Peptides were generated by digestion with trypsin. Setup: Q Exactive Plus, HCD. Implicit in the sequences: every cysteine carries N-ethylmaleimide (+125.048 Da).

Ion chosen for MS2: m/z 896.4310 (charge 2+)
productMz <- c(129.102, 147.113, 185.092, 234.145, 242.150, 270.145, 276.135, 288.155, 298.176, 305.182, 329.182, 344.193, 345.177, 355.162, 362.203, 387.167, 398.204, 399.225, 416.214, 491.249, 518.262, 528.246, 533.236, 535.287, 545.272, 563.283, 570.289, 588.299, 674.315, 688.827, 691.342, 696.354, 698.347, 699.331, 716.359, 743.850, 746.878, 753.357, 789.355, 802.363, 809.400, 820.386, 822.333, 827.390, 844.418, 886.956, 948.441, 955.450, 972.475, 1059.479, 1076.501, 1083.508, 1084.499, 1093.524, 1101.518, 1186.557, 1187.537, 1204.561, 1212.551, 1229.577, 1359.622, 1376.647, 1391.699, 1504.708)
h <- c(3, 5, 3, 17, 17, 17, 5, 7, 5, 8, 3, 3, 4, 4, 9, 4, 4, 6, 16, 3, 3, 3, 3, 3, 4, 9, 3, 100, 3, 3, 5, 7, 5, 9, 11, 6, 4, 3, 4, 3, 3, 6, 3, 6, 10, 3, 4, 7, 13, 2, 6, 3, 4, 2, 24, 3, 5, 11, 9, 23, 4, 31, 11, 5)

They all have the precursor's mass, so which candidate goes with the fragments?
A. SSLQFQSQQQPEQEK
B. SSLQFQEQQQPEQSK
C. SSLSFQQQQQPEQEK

(B)

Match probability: 99%
Identified fragments: 129.102 y1-H2O | 147.113 y1 | 234.145 y2 | 242.150 int LQ | 270.145 b3-H2O | 276.135 int QF | 288.155 b3 | 329.182 int SLQ | 344.193 y3-H2O | 345.177 y3-NH3 | 355.162 int QPE | 362.203 y3 | 398.204 b4-H2O | 416.214 b4 | 491.249 y4 | 533.236 int QFQE | 535.287 a5 | 545.272 b5-H2O | 563.283 b5 | 570.289 y5-H2O | 588.299 y5 | 674.315 b6-NH3 | 688.827 y11++ | 691.342 b6 | 698.347 y6-H2O | 699.331 y6-NH3 | 716.359 y6 | 743.850 y12-H2O++ | 809.400 y13++ | 820.386 b7 | 827.390 y7-NH3 | 844.418 y7 | 948.441 b8 | 955.450 y8-NH3 | 972.475 y8 | 1059.479 b9-NH3 | 1076.501 b9 | 1083.508 y9-H2O | 1084.499 y9-NH3 | 1101.518 y9 | 1186.557 b10-H2O | 1187.537 b10-NH3 | 1204.561 b10 | 1212.551 y10-NH3 | 1229.577 y10 | 1359.622 y11-NH3 | 1376.647 y11 | 1504.708 y12